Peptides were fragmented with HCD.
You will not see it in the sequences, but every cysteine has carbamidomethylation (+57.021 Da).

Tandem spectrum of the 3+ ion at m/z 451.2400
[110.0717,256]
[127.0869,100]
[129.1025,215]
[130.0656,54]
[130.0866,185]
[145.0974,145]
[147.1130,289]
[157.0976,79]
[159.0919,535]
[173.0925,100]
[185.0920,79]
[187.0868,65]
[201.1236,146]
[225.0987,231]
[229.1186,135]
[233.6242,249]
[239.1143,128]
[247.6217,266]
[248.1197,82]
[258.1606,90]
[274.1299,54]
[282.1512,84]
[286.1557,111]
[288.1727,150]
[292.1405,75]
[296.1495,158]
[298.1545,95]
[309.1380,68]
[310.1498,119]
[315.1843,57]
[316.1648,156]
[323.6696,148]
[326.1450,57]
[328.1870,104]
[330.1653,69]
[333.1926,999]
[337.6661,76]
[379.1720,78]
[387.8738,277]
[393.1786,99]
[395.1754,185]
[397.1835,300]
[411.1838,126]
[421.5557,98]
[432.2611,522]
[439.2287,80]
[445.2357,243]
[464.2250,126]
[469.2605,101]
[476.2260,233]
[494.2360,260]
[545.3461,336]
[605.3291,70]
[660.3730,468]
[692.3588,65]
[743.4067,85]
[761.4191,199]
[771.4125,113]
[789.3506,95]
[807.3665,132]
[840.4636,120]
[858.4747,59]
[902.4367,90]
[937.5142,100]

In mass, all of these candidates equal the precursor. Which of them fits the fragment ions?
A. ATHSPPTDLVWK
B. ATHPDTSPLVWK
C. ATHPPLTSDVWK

ATHSPPTDLVWK, labeled A. Count the b and y ions that match: 14 for A, 7 for B and 5 for C.

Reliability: high, 99%
Assigned peaks: {"110.0717": "immonium H", "129.1025": "y1-H2O", "130.0866": "y1-NH3", "145.0974": "a2", "147.1130": "y1", "157.0976": "int SP-CO", "159.0919": "immonium W", "173.0925": "b2", "185.0920": "int SP", "201.1236": "int DL-CO", "225.0987": "int HS", "229.1186": "int DL", "239.1143": "int TH", "247.6217": "b5^2", "258.1606": "int VW-CO", "286.1557": "int VW", "292.1405": "b3-H2O", "296.1495": "b6^2", "310.1498": "b3", "315.1843": "y2-H2O", "316.1648": "y2-NH3", "326.1450": "int THS", "328.1870": "int DLV", "330.1653": "int TDL", "333.1926": "y2", "337.6661": "b7-H2O^2", "379.1720": "b4-H2O", "397.1835": "b4", "432.2611": "y3", "445.2357": "prec-H2O^3", "469.2605": "y8-H2O^2", "476.2260": "b5-H2O", "494.2360": "b5", "545.3461": "y4", "660.3730": "y5", "743.4067": "y6-H2O", "761.4191": "y6", "789.3506": "b8-H2O", "807.3665": "b8", "840.4636": "y7-H2O", "858.4747": "y7", "902.4367": "b9-H2O", "937.5142": "y8-H2O"}